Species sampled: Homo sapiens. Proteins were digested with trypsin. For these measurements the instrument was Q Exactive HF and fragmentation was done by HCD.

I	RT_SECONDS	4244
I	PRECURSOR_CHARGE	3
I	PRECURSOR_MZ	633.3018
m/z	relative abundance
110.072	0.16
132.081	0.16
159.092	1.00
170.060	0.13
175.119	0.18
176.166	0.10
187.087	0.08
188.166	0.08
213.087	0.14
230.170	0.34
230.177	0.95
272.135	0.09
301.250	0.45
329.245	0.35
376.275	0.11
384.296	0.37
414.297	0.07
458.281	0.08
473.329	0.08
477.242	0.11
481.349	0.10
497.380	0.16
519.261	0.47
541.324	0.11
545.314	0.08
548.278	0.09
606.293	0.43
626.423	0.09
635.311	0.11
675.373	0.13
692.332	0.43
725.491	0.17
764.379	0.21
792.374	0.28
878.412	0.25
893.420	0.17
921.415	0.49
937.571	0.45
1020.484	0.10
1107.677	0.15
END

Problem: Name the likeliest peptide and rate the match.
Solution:
- [TMT6plex]-SSDSWEVWGSASTNR | very high, 99%

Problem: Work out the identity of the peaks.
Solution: [(159.092, "imm(W)"), (921.415, "b6+"), (519.261, "b3+"), (606.293, "b4+"), (692.332, "y7+"), (230.170, "intact tag"), (792.374, "b5+"), (878.412, "y8+"), (764.379, "a5+"), (175.119, "y1+"), (893.420, "a6+"), (635.311, "y6+"), (477.242, "y4+"), (1020.484, "b7+"), (548.278, "y5+"), (272.135, "y2-NH3+")]